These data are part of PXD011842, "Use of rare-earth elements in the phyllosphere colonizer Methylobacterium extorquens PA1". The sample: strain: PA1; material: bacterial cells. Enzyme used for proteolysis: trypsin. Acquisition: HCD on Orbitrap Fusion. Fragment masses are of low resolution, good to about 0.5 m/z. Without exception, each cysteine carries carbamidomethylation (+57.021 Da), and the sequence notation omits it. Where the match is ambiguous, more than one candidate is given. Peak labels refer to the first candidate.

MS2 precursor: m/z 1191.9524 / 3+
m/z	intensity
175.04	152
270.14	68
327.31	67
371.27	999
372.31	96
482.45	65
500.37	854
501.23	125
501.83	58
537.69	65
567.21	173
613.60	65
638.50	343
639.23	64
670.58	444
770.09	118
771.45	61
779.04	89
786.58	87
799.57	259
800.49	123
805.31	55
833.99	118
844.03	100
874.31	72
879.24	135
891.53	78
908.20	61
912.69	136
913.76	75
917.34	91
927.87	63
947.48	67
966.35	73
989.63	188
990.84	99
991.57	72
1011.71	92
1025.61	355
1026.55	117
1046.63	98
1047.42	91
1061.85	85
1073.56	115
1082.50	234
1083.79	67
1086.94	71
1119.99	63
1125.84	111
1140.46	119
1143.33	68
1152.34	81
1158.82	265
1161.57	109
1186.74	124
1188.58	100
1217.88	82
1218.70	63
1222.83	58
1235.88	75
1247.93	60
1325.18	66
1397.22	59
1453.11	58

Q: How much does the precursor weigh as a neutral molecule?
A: Neutral mass: 3572.835 Da; formula: (m/z − 1.00728) × 3.

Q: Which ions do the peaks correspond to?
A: 175.04 [y1 +R], 500.37 [y4 +EPV], 613.60 [y5 +L], 670.58 [y6 +G], 799.57 [y7 +E], 912.69 [y8 +L], 1011.71 [y9 +V], 1140.46 [y10 +E], 270.14 [b2 +RL], 567.21 [b5 +TPV], 638.50 [b6 +A], 1158.82 [b12], 779.04 [b16 2+], 879.24 [b18 2+ +EA], 1046.63 [b21 2+ +GYD], 1082.50 [b22 2+ +A], 1125.84 [b23 2+ +S], 1161.57 [b24 2+ +A], 1217.88 [b25 2+ +I], 1453.11 [b29 2+], 482.45 [y4-H2O], 1152.34 [b24-H2O 2+], 891.53 [a9], 371.27 [y3 or b3], 501.23 [y4 13C], 800.49 [y7 13C], 913.76 [y8 13C]

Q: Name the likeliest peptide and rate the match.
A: RLTPVAPSPAPAPETAEAGYDASAIEVLEGLEPVR
Conf.: near certain, 99%

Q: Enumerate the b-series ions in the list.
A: b2, b5, b6, b12, b16, b18, b21, b22, b23, b24, b25 and b29.

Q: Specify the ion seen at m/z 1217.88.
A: The annotation at m/z 1217.88 is b25 2+, which stands for the first 25 residues (RLTPVAPSPAPAPETAEAGYDASAI), charge 2+.